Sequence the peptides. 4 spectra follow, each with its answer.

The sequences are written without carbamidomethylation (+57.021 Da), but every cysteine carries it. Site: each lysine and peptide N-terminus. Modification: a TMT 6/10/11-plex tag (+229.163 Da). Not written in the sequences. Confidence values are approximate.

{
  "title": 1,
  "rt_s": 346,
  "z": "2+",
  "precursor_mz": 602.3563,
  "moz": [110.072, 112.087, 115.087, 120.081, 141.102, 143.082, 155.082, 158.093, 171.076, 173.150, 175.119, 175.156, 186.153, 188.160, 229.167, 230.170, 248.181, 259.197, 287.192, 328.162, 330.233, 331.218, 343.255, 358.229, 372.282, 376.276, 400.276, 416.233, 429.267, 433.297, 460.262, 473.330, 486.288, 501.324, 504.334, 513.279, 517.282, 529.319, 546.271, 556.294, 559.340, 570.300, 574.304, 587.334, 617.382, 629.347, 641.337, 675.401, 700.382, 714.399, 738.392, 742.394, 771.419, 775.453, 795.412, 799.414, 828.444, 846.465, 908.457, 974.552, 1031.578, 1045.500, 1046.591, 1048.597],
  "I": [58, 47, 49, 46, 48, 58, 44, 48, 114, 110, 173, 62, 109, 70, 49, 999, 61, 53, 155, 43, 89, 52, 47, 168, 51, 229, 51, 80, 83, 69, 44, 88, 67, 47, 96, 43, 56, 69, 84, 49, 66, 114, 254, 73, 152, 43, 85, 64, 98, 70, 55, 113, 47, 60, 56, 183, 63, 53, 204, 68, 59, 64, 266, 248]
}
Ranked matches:
1. GLEGNAGK (firm, 99%)
Formula: C46[13C]8H92N12[15N]2O16
Calculated monoisotopic mass: 1202.7025 Da
Intensity explained: 32%
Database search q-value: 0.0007
Species: Danio rerio
Peak labels: [(230.170, "cleaved tag"), (376.276, "y1"), (287.192, "b1"), (700.382, "b5"), (504.334, "y3"), (529.319, "b3"), (433.297, "y2"), (675.401, "y5"), (828.444, "b7"), (259.197, "a1"), (400.276, "b2"), (372.282, "a2"), (771.419, "b6"), (501.324, "a3")]

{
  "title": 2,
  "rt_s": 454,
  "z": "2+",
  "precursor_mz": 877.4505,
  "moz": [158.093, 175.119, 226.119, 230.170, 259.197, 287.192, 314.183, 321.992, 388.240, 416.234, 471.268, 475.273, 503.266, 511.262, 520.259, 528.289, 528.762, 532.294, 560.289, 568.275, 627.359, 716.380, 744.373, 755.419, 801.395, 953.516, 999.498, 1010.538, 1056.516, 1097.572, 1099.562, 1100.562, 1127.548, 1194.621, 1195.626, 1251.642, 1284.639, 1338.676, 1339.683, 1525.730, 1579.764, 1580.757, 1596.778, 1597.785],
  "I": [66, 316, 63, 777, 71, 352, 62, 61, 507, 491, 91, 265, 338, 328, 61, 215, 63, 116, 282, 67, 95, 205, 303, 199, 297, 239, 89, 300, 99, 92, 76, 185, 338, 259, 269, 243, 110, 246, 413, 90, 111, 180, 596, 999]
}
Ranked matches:
1. GESGPSGPTGAVGPAGAR (firm, 99%)
Formula: C70[13C]4H121N22[15N]O26
Calculated monoisotopic mass: 1752.8958 Da
Intensity explained: 72%
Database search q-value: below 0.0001
Species: Danio rerio
Peak labels: [(230.170, "cleaved tag"), (388.240, "a2"), (416.234, "b2"), (287.192, "b1"), (1127.548, "b11"), (503.266, "b3"), (511.262, "y6-NH3"), (175.119, "y1"), (744.373, "b6"), (1010.538, "y12"), (801.395, "b7"), (560.289, "b4"), (1195.626, "y14 M+1"), (475.273, "a3"), (1194.621, "y14"), (1338.676, "y16"), (1251.642, "y15"), (953.516, "y11"), (528.289, "y6"), (716.380, "a6"), (755.419, "y9"), (532.294, "a4"), (1056.516, "b10"), (627.359, "y7"), (1097.572, "y13"), (471.268, "y5"), (999.498, "b9"), (1099.562, "a11"), (259.197, "a1"), (158.093, "y1-NH3"), (226.119, "int. GPA")]

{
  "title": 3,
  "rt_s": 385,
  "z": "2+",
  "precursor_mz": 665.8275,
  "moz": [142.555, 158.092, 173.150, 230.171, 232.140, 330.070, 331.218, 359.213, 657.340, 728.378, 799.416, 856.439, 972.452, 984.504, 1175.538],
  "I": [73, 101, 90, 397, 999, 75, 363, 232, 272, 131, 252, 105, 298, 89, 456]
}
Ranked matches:
1. EGPSGAAGQDGR (firm, 99%)
Formula: C50[13C]4H88N17[15N]O21
Calculated monoisotopic mass: 1329.6476 Da
Intensity explained: 82%
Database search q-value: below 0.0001
Species: Danio rerio
Peak labels: [(232.140, "y2"), (230.171, "cleaved tag"), (331.218, "a1"), (972.452, "y11"), (657.340, "b5"), (799.416, "b7"), (359.213, "b1"), (728.378, "b6"), (856.439, "b8"), (158.092, "y1-NH3"), (984.504, "b9")]

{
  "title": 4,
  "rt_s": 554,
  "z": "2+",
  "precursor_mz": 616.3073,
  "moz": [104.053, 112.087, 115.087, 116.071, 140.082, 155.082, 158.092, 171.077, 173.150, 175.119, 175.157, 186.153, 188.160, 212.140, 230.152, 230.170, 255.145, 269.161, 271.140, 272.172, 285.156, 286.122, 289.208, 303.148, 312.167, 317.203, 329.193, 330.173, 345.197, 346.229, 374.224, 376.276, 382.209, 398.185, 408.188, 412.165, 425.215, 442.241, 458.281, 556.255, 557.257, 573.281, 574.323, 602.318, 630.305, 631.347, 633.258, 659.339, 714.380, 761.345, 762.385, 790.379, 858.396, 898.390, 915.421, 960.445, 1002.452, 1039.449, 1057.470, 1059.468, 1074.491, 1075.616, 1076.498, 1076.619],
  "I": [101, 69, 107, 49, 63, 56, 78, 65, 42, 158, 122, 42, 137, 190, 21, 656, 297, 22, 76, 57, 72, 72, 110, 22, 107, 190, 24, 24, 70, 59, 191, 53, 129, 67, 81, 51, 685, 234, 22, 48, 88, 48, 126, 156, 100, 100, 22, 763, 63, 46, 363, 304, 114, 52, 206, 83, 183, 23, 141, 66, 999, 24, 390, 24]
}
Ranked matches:
1. SGPMGMP(ox)GPR (firm, 99%)
Formula: C48[13C]4H87N14[15N]O15S2
Calculated monoisotopic mass: 1230.6052 Da
Intensity explained: 62%
Species: Danio rerio
Peak labels: [(659.339, "b5"), (425.215, "y4-NH3"), (230.170, "cleaved tag"), (762.385, "a6"), (790.379, "b6"), (255.145, "y2-NH3"), (442.241, "y4"), (915.421, "y9"), (374.224, "b2"), (317.203, "b1"), (175.119, "y1"), (602.318, "b4"), (574.323, "a4"), (858.396, "y8"), (289.208, "a1"), (312.167, "y3-NH3"), (104.053, "immonium M"), (630.305, "y6"), (631.347, "a5"), (960.445, "b8"), (158.092, "y1-NH3"), (286.122, "int. GPM"), (112.087, "immonium R-NH3"), (171.077, "int. P(ox)G"), (346.229, "a2"), (272.172, "y2"), (155.082, "int. GP"), (898.390, "y9-NH3"), (556.255, "y5-NH3"), (573.281, "y5"), (761.345, "y7"), (329.193, "y3")]

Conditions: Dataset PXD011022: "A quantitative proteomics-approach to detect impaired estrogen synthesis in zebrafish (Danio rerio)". Origin (species): Danio rerio. Recorded for this sample: material: testis; time: 21 days exposure. The peptides result from digestion with trypsin. Run on Q Exactive.